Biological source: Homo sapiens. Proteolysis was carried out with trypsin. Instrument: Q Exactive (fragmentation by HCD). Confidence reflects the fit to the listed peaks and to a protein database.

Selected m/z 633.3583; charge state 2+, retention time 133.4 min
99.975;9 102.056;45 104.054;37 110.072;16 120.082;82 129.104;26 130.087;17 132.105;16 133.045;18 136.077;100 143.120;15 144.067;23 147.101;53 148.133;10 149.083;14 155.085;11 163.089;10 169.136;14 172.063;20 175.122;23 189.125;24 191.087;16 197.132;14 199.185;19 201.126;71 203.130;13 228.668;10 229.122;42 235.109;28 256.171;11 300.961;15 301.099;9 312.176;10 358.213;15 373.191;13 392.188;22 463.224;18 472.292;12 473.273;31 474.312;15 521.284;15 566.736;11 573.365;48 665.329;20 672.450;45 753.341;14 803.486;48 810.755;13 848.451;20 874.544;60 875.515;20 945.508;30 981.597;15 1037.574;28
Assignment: DLYAMVVVLSR (confidence 99%)
Monoisotopic mass: 1264.6849 Da | Error: +13.5 ppm | Backbone bonds with an ion: 6 of 10 | Source protein: Very long-chain specific acyl-CoA dehydrogenase, mitochondrial (ACADVL, P49748) | Organism: Homo sapiens | Termini: one end was not made by the enzyme | Order not shown by the fragments: D1-L2, V8-S10
Annotated peaks:
99.975;9(unknown) 102.056;45(unknown) 104.054;37(Imm-M) 110.072;16(unknown) 120.082;82(unknown) 129.104;26(unknown) 130.087;17(unknown) 132.105;16(unknown) 133.045;18(unknown) 136.077;100(Imm-Y) 143.120;15(unknown) 144.067;23(unknown) 147.101;53(unknown) 148.133;10(unknown) 149.083;14(unknown) 155.085;11(unknown) 163.089;10(unknown) 169.136;14(unknown) 172.063;20(unknown) 175.122;23(y1) 189.125;24(unknown) 191.087;16(unknown) 197.132;14(unknown) 199.185;19(unknown) 201.126;71(a2) 203.130;13(unknown) 228.668;10(unknown) 229.122;42(b2) 235.109;28(unknown) 256.171;11(unknown) 300.961;15(unknown) 301.099;9(unknown) 312.176;10(unknown) 358.213;15(y3-NH3) 373.191;13(unknown) 392.188;22(b3) 463.224;18(b4) 472.292;12(unknown) 473.273;31(unknown) 474.312;15(y4) 521.284;15(unknown) 566.736;11(unknown) 573.365;48(unknown) 665.329;20(unknown) 672.450;45(y6) 753.341;14(unknown) 803.486;48(y7) 810.755;13(unknown) 848.451;20(unknown) 874.544;60(y8) 875.515;20(unknown) 945.508;30(unknown) 981.597;15(unknown) 1037.574;28(unknown)